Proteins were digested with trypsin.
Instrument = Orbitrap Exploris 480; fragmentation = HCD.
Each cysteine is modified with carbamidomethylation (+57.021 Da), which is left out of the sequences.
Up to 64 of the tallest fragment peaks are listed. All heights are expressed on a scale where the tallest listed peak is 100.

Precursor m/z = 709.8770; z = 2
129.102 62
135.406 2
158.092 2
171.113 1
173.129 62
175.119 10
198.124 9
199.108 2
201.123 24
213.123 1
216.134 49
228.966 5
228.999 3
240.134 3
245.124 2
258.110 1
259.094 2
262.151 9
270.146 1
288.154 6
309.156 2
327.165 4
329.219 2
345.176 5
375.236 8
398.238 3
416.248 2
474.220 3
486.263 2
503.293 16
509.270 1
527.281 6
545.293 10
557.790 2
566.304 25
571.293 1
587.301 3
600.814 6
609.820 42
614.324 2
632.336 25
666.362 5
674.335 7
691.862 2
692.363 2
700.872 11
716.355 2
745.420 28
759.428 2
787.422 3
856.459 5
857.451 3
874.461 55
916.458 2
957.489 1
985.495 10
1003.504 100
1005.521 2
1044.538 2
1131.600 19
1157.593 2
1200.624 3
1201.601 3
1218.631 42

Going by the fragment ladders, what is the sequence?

With a charge of 2+, the precursor at m/z 709.8770 amounts to 1417.739 Da as a neutral molecule.

The y-ion series, read from the C-terminus, with a start of 19.018 (water plus a proton):
y1 175.119: +156.101 = R
y2 262.151: +87.032 = S
y3 375.236: +113.085 = L/I
y4 503.293: +128.057 = Q
y5 632.336: +129.043 = E
y6 745.420: +113.084 = L/I
y7 874.461: +129.041 = E
y8 1003.504: +129.043 = E
y9 1131.600: +128.096 = K
y10 1218.631: +87.031 = S
Delta (MH+ - last y): 200.12 = a mass that would fit L/I + S, or T + V

In the b series, reading runs from the N-terminus and begins at a proton (1.007):
b2 201.123: +200.116 = a mass that would fit L/I + S, or T + V
b3 288.154: +87.031 = S
b4 416.248: +128.094 = K
b5 545.293: +129.045 = E
b6 674.335: +129.042 = E
b7 787.422: +113.087 = L/I
b8 916.458: +129.036 = E

Reading, N- to C-terminus: <200.116>SKEELEQLSR (unresolved stretches are given as masses). Read L as L or I.

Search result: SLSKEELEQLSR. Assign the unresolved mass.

200.116: SL, 200.116 by calculation
Peptide mass: 1417.741 Da (calculated).

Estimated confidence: 99%
What each peak is:
y8	1003.50
a2	173.13
y7	874.46
internal-SK	216.13
y10	1218.63
y10++	609.82
y6	745.42
y9++	566.30
y5	632.34
b2	201.12
y9	1131.60
y4	503.29
p-H2O++	700.87
y8-H2O	985.50
y1	175.12
b5	545.29
y2	262.15
internal-SK-H2O	198.12
y3	375.24
b6	674.34
y10-H2O++	600.81
b5-H2O	527.28
b3	288.15
internal-SKE	345.18
y11++	666.36
y7-H2O	856.46
internal-SKE-H2O	327.17
y10-H2O	1200.62
y10-NH3	1201.60
internal-SKEE	474.22
b7	787.42
b4-H2O	398.24
b4	416.25
y4-NH3	486.26
b8	916.46
y1-NH3	158.09
y2-NH3	245.12
y9-NH3++	557.79
y5-H2O	614.32
a7	759.43
internal-LSK	329.22
internal-EE	259.09
internal-EQ	258.11
b3-H2O	270.15